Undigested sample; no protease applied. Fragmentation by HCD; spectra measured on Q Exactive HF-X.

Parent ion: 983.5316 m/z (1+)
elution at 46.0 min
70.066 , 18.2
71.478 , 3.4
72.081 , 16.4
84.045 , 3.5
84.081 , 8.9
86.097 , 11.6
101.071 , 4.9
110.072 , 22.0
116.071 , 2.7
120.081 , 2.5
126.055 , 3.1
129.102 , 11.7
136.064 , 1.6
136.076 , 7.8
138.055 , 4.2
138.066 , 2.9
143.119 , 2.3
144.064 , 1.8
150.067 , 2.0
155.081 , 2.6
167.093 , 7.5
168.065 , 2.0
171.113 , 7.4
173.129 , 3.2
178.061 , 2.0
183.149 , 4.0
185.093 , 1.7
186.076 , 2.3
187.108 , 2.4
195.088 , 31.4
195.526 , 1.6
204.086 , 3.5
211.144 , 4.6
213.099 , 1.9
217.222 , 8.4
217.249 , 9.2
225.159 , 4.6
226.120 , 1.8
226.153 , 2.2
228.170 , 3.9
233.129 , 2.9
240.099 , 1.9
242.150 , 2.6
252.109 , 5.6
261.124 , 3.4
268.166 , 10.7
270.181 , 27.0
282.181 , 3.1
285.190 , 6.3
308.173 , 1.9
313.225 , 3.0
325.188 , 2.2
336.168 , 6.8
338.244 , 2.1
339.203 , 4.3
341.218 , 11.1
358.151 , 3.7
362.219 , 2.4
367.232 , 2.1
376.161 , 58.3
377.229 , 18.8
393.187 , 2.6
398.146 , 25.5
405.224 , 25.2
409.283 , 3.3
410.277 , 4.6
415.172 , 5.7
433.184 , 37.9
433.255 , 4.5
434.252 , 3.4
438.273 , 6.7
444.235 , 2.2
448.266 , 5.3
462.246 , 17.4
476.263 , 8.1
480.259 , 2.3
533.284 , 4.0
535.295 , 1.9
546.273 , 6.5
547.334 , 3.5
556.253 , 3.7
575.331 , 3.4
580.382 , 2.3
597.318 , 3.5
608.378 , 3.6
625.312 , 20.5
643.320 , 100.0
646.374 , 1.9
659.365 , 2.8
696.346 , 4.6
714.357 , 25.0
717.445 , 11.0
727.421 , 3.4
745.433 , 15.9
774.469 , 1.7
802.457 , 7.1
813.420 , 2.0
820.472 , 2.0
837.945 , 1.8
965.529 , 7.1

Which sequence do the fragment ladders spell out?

The precursor, m/z 983.5316 with charge state 1+, has neutral mass 982.524 Da.

y series, C-terminal end first, starting from the mass of water plus a proton (19.018):
y(n) 376.161: +357.143 = an open gap
y(n) 433.184: +57.023 = G
y(n) 643.320: +210.136 = maybe L/I + P; order not shown
y(n) 714.357: +71.037 = A
y(n) 813.420: +99.063 = V
Remaining mass between the last y ion and MH+: 170.11 = maybe A + V, or G + L/I; order not shown

Start at 1.007 (a proton) and follow the b series from the N-terminus:
b2 171.113: +170.106 = maybe A + V, or G + L/I; order not shown
b3 270.181: +99.068 = V
b4 341.218: +71.037 = A
b5 438.273: +97.055 = P
b7 608.378: +170.105 = maybe A + V, or G + L/I; order not shown
b8 745.433: +137.055 = H
b9 802.457: +57.024 = G
From the last b ion to the whole peptide (MH+ - H2O): 163.06 = Y

b 438.273 plus y 433.184 differs from the neutral mass plus two protons by 113.08 = L/I

Partial sequence: <gap 170.106>VAPLGHGY. Leu and Ile weigh the same, so both are written L.

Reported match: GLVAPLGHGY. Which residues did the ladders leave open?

170.106 Da is GL, whose residues add up to 170.106.
The peptide's calculated mass is 982.524 Da.

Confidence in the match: confident, 99%
Fragment assignments: y(3) at 376.161 | y(4) at 433.184 | y(6) at 643.320 | y(7) at 714.357 | y(8) at 813.420 | b(2) at 171.113 | b(3) at 270.181 | b(4) at 341.218 | b(5) at 438.273 | b(7) at 608.378 | b(8) at 745.433 | b(9) at 802.457 | y(3)-H2O at 358.151 | y(4)-H2O at 415.172 | b(8)-H2O at 727.421 | a(2) at 143.119 | a(4) at 313.225 | a(5) at 410.277 | a(7) at 580.382 | a(8) at 717.445 | internal GH-CO at 167.093 | internal PL-CO at 183.149 | internal GH at 195.088 | internal PL at 211.144 | internal GHG at 252.109 | internal VAP at 268.166 | internal APL at 282.181 | internal LGH at 308.173 | internal APLG at 339.203 | internal PLGH at 405.224 | internal PLGHG at 462.246 | P immonium at 70.066 | V immonium at 72.081 | L/I immonium at 86.097 | H immonium at 110.072 | Y immonium at 136.076